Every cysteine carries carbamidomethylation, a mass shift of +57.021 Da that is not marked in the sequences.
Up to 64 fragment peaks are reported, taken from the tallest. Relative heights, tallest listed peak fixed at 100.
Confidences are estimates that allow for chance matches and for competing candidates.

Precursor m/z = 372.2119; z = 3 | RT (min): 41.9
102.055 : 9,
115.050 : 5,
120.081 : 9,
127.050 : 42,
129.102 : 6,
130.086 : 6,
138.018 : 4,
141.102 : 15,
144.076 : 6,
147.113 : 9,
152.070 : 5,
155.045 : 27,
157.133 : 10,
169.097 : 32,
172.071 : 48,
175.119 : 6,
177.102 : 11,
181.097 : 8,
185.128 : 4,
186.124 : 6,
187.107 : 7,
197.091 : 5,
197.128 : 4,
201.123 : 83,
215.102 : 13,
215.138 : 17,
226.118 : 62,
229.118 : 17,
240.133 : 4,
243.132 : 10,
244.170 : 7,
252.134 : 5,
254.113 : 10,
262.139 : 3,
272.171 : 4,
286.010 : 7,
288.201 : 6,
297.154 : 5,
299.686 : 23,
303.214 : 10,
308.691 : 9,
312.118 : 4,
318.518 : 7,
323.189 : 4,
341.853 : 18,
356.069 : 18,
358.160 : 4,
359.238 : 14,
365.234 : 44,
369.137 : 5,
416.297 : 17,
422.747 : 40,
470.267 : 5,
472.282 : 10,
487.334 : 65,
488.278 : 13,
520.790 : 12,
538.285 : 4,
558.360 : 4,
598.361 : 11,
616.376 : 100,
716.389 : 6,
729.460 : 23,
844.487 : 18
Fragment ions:
imm. E: 102.055
y1-H2O: 129.102
y1-NH3: 130.086
a2: 144.076
y1: 147.113
b2-NH3: 155.045
int. AL-CO: 157.133
b2: 172.071
int. AL: 185.128
int. VD-CO: 187.107
int. DI-CO: 201.123
int. VD: 215.102
int. IE-CO: 215.138
int. DI: 229.118
int. IE: 243.132
y4++: 244.170
b3-NH3: 254.113
y5-H2O++: 299.686
y2: 303.214
y5++: 308.691
int. DIE: 358.160
y6++: 365.234
b4-NH3: 369.137
y3: 416.297
y7++: 422.747
y8++: 472.282
y4: 487.334
y9-NH3++: 520.790
y5-H2O: 598.361
y5: 616.376
y6: 729.460
y7: 844.487
Call: GNVDIEALRK (0.99)
Monoisotopic mass: 1113.6142 Da
Precursor mass error: -0.3 ppm
Backbone bonds with an ion: 8 of 9
Organism: Marchantia polymorpha

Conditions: The biological source of the sample is Marchantia polymorpha. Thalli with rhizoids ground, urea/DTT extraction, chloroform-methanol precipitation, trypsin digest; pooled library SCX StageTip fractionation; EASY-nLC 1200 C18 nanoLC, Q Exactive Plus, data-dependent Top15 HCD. Recorded for this sample: run type: fraction series; material: thallus with rhizoids; pooled conditions: Tak-1, Tak-2, Mpfer-1, Mpmri-1; extract: strong cation exchange fractionation; fraction: SCX fraction 7. Digest: trypsin. Acquisition: HCD on Q Exactive Plus.